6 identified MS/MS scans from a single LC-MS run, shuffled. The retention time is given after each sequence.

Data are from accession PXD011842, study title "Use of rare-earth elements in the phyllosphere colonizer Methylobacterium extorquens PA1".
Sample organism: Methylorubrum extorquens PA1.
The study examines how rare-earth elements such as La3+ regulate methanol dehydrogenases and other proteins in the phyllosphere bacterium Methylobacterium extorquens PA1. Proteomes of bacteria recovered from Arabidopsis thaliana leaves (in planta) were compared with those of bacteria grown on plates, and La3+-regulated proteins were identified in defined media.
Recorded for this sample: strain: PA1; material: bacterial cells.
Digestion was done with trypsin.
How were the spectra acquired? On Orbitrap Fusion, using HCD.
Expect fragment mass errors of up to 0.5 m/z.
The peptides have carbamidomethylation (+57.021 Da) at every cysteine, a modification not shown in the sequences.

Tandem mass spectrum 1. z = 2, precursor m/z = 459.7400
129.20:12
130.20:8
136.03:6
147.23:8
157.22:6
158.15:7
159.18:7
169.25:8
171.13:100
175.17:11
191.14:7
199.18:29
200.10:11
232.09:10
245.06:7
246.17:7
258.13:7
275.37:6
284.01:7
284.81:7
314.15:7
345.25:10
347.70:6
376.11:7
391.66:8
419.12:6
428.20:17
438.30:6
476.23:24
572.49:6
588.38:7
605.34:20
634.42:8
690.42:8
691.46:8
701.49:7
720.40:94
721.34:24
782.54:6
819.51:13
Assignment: VVDEMVAR
Assignment confidence: confident
Fragment assignments:
129.20:12 [?]
130.20:8 [?]
136.03:6 [?]
147.23:8 [?]
157.22:6 [y1-H2O]
158.15:7 [y1-NH3]
159.18:7 [?]
169.25:8 [?]
171.13:100 [a2]
175.17:11 [y1]
191.14:7 [?]
199.18:29 [b2]
200.10:11 [?]
232.09:10 [?]
245.06:7 [?]
246.17:7 [y2]
258.13:7 [?]
275.37:6 [?]
284.01:7 [?]
284.81:7 [?]
314.15:7 [b3]
345.25:10 [y3]
347.70:6 [?]
376.11:7 [?]
391.66:8 [?]
419.12:6 [?]
428.20:17 [?]
438.30:6 [?]
476.23:24 [y4]
572.49:6 [?]
588.38:7 [y5-NH3]
605.34:20 [y5]
634.42:8 [?]
690.42:8 [?]
691.46:8 [?]
701.49:7 [?]
720.40:94 [y6]
721.34:24 [y6 iso1]
782.54:6 [?]
819.51:13 [y7]
Recorded at 27.4 min

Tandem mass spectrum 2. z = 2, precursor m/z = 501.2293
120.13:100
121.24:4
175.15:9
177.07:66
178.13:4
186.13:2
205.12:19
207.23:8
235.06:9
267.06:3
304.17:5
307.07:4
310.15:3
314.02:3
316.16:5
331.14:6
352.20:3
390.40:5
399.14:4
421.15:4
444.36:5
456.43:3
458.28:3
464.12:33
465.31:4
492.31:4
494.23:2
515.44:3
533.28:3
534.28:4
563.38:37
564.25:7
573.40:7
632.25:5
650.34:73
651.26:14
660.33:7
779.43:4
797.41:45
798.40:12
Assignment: GFFSVCER
Assignment confidence: confident
Fragment assignments:
120.13:100 [imm(F)]
121.24:4 [?]
175.15:9 [y1]
177.07:66 [a2]
178.13:4 [?]
186.13:2 [?]
205.12:19 [b2]
207.23:8 [?]
235.06:9 [?]
267.06:3 [?]
304.17:5 [y2]
307.07:4 [?]
310.15:3 [?]
314.02:3 [?]
316.16:5 [?]
331.14:6 [?]
352.20:3 [b3]
390.40:5 [?]
399.14:4 [?]
421.15:4 [b4-H2O]
444.36:5 [?]
456.43:3 [?]
458.28:3 [?]
464.12:33 [y3]
465.31:4 [y3 iso1]
492.31:4 [precursor-H2O²⁺]
494.23:2 [?]
515.44:3 [?]
533.28:3 [?]
534.28:4 [?]
563.38:37 [y4]
564.25:7 [y4 iso1]
573.40:7 [?]
632.25:5 [y5-H2O]
650.34:73 [y5]
651.26:14 [y5 iso1]
660.33:7 [?]
779.43:4 [y6-H2O]
797.41:45 [y6]
798.40:12 [y6 iso1]
Recorded at 49.6 min

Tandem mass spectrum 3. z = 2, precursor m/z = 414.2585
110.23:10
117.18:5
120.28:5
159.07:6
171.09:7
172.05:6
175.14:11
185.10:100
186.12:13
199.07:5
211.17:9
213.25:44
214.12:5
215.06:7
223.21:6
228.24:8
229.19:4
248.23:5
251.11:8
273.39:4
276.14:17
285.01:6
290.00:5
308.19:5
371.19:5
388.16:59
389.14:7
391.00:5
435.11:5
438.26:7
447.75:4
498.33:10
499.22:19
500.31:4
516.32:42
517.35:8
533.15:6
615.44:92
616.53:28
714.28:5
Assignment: LVVQGVGR
Assignment confidence: confident
Fragment assignments:
110.23:10 [?]
117.18:5 [?]
120.28:5 [?]
159.07:6 [?]
171.09:7 [?]
172.05:6 [?]
175.14:11 [y1]
185.10:100 [a2]
186.12:13 [?]
199.07:5 [?]
211.17:9 [?]
213.25:44 [b2]
214.12:5 [?]
215.06:7 [y2-NH3]
223.21:6 [?]
228.24:8 [?]
229.19:4 [?]
248.23:5 [?]
251.11:8 [?]
273.39:4 [?]
276.14:17 [?]
285.01:6 [?]
290.00:5 [?]
308.19:5 [y6²⁺]
371.19:5 [y4-NH3]
388.16:59 [y4]
389.14:7 [y4 iso1]
391.00:5 [?]
435.11:5 [?]
438.26:7 [?]
447.75:4 [?]
498.33:10 [y5-H2O]
499.22:19 [y5-NH3]
500.31:4 [y5-NH3 iso1]
516.32:42 [y5]
517.35:8 [y5 iso1]
533.15:6 [?]
615.44:92 [y6]
616.53:28 [y6 iso1]
714.28:5 [?]
Recorded at 29.6 min

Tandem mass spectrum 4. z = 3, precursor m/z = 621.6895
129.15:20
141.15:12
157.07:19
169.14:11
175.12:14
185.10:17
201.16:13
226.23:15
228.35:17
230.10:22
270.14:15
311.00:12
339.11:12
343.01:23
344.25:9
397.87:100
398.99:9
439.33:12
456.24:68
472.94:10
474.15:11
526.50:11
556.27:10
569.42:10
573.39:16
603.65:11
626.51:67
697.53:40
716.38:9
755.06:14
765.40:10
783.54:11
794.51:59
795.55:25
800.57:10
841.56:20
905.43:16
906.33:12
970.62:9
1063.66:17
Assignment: DNLMVKVPATPAGLPAIR
Assignment confidence: confident
Fragment assignments:
129.15:20 [?]
141.15:12 [?]
157.07:19 [y1-H2O]
169.14:11 [?]
175.12:14 [y1]
185.10:17 [?]
201.16:13 [?]
226.23:15 [?]
228.35:17 [?]
230.10:22 [b2]
270.14:15 [y2-H2O]
311.00:12 [?]
339.11:12 [?]
343.01:23 [b3]
344.25:9 [?]
397.87:100 [y8²⁺]
398.99:9 [?]
439.33:12 [y4-NH3 or y9-H2O²⁺]
456.24:68 [y4]
472.94:10 [?]
474.15:11 [b4]
526.50:11 [b10-H2O²⁺]
556.27:10 [b5-NH3]
569.42:10 [y5]
573.39:16 [?]
603.65:11 [?]
626.51:67 [y6]
697.53:40 [y7]
716.38:9 [?]
755.06:14 [?]
765.40:10 [?]
783.54:11 [?]
794.51:59 [y8]
795.55:25 [y8 iso1]
800.57:10 [b7]
841.56:20 [?]
905.43:16 [?]
906.33:12 [?]
970.62:9 [?]
1063.66:17 [y11]
Recorded at 73.1 min

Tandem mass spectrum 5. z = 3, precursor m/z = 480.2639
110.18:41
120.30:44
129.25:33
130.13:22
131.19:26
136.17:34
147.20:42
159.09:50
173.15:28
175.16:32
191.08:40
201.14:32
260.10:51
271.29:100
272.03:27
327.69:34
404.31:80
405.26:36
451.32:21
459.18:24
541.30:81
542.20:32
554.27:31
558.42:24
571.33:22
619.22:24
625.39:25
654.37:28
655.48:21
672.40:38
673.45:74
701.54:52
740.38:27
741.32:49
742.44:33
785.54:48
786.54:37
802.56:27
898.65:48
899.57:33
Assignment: ALRDDTILHATGR
Assignment confidence: confident
Fragment assignments:
110.18:41 [imm(H)]
120.30:44 [?]
129.25:33 [?]
130.13:22 [?]
131.19:26 [?]
136.17:34 [?]
147.20:42 [?]
159.09:50 [?]
173.15:28 [?]
175.16:32 [y1]
191.08:40 [?]
201.14:32 [?]
260.10:51 [?]
271.29:100 [y5²⁺]
272.03:27 [?]
327.69:34 [y6²⁺ or b6-H2O²⁺]
404.31:80 [y4]
405.26:36 [?]
451.32:21 [?]
459.18:24 [?]
541.30:81 [y5]
542.20:32 [y5 iso1]
554.27:31 [b10²⁺ or b5-NH3]
558.42:24 [?]
571.33:22 [b5]
619.22:24 [?]
625.39:25 [?]
654.37:28 [y6 or b6-H2O]
655.48:21 [?]
672.40:38 [b6]
673.45:74 [?]
701.54:52 [?]
740.38:27 [?]
741.32:49 [?]
742.44:33 [?]
785.54:48 [b7]
786.54:37 [?]
802.56:27 [?]
898.65:48 [b8]
899.57:33 [b8 iso1]
Recorded at 30.8 min

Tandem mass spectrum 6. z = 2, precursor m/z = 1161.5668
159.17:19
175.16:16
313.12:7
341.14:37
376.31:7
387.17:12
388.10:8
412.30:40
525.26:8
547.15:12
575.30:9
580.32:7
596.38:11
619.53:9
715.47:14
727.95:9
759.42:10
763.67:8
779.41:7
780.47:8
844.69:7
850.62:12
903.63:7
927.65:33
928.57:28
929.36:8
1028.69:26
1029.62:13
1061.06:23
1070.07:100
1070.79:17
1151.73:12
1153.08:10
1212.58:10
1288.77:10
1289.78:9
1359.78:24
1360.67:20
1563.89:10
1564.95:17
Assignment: IAPGWAYGFAEMTPDQAEVIR
Assignment confidence: confident
Fragment assignments:
159.17:19 [imm(W)]
175.16:16 [y1]
313.12:7 [?]
341.14:37 [?]
376.31:7 [?]
387.17:12 [y3]
388.10:8 [?]
412.30:40 [?]
525.26:8 [b5]
547.15:12 [?]
575.30:9 [?]
580.32:7 [y10²⁺]
596.38:11 [b6]
619.53:9 [?]
715.47:14 [y6]
727.95:9 [?]
759.42:10 [b7]
763.67:8 [?]
779.41:7 [?]
780.47:8 [?]
844.69:7 [?]
850.62:12 [?]
903.63:7 [?]
927.65:33 [y8]
928.57:28 [?]
929.36:8 [?]
1028.69:26 [y9]
1029.62:13 [y9 iso1]
1061.06:23 [?]
1070.07:100 [?]
1070.79:17 [?]
1151.73:12 [?]
1153.08:10 [?]
1212.58:10 [?]
1288.77:10 [y11]
1289.78:9 [y11 iso1]
1359.78:24 [y12]
1360.67:20 [y12 iso1]
1563.89:10 [y14]
1564.95:17 [?]
Recorded at 90.7 min